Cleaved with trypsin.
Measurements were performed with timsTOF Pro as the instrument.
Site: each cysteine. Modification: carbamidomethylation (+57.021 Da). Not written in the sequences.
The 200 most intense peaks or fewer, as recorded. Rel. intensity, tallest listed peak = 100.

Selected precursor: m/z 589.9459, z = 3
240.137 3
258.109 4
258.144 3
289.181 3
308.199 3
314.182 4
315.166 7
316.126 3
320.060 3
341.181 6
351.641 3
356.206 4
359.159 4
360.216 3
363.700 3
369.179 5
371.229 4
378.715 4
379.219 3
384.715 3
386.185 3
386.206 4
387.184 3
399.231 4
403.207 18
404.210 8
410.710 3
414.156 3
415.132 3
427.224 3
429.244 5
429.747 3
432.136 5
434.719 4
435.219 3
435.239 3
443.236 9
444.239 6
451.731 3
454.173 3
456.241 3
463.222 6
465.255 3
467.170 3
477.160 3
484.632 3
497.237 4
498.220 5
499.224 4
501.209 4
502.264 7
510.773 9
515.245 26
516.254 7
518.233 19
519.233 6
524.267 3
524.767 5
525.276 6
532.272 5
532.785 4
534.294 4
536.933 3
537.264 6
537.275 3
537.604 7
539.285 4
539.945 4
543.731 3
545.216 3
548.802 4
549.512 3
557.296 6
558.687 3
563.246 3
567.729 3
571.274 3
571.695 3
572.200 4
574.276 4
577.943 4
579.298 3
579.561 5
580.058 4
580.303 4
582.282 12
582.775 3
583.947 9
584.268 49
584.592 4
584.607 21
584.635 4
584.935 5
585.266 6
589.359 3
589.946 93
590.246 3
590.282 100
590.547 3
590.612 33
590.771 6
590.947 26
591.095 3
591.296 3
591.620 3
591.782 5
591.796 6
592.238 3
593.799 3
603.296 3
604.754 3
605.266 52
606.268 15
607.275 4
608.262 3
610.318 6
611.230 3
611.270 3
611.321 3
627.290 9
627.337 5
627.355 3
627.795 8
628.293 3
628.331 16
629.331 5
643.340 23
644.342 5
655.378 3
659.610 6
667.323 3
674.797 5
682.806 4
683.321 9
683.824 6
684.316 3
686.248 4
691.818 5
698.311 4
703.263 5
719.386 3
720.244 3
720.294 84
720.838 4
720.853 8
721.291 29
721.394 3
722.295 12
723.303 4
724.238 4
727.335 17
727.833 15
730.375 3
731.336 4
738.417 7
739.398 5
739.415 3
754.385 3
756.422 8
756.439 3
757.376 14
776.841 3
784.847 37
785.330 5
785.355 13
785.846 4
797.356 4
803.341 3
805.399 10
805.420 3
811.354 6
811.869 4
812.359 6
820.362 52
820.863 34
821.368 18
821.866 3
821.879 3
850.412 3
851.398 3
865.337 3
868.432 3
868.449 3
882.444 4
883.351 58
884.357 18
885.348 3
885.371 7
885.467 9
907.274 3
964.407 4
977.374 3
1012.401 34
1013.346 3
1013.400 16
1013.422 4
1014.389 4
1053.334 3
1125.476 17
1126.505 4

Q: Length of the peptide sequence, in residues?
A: Length: 16 residues.

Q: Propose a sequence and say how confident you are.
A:
#1 KADAEKLEYDSDNGGR | firm, 99%

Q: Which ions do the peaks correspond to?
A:
- int ADA, 258.11
- int EK, 258.14
- b3+, 315.17
- y7-H2O++, 351.64
- b4-NH3+, 369.18
- int EKL, 371.23
- b7++, 378.72
- b7++ M+1, 379.22
- y4-NH3+, 386.19
- b4+, 386.21
- y4+, 403.21
- y4+ M+1, 404.21
- int DSDN, 432.14
- b8-NH3++, 434.72
- b8-NH3++ M+1, 435.22
- b8++, 443.24
- b5-H2O+, 497.24
- b5-NH3+, 498.22
- y5-NH3+, 501.21
- b5+, 515.25
- y5+, 518.23
- y5+ M+1, 519.23
- b9++, 524.77
- int KLEY, 534.29
- y10++, 563.25
- b10++, 582.28
- parent-H2O+++, 583.95
- parent-NH3+++, 584.27
- parent-NH3+++ M+1, 584.61
- parent+++, 589.95
- parent+++ M+1, 590.28
- parent+++ M+2, 590.61
- parent+++ M+3, 590.95
- y6+, 605.27
- y6+ M+1, 606.27
- y6+ M+2, 607.28
- y11++, 627.29
- y11++ M+1, 627.80
- y11++ M+2, 628.29
- b6+, 643.34
- b6+ M+1, 644.34
- b12-NH3++, 674.80
- y12-H2O++, 682.81
- b12++, 683.32
- b12++ M+1, 683.82
- y12++, 691.82
- y7-NH3+, 703.26
- y7+, 720.29
- y13++, 727.34
- y13++ M+1, 727.83
- b13-H2O++, 731.34
- b7-H2O+, 738.42
- b7-NH3+, 739.40
- b7-H2O+ M+1, 739.42
- b7+, 756.42
- y14++, 784.85
- y14++ M+1, 785.36
- b15++, 797.36
- y15-H2O++, 811.35
- y15++, 820.36
- y15++ M+1, 820.86
- y15++ M+2, 821.37
- y15++ M+3, 821.87
- y8-H2O+, 865.34
- b8-NH3+, 868.43
- y8+, 883.35
- y8+ M+1, 884.36
- b8+, 885.47
- y9+, 1012.40
- y9+ M+1, 1013.40
- y10+, 1125.48

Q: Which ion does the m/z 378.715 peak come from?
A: The signal at m/z 378.715 corresponds to b7++, namely the first 7 residues (KADAEKL), charge 2+.

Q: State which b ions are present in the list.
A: b3, b4, b5, b6, b7, b8, b9, b10, b12 and b15.

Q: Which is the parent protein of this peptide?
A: FACT complex subunit (EDS130_LOCUS4268, A0A813S329, Adineta ricciae), residues 1429 to 1444 (shared; other genes: 8).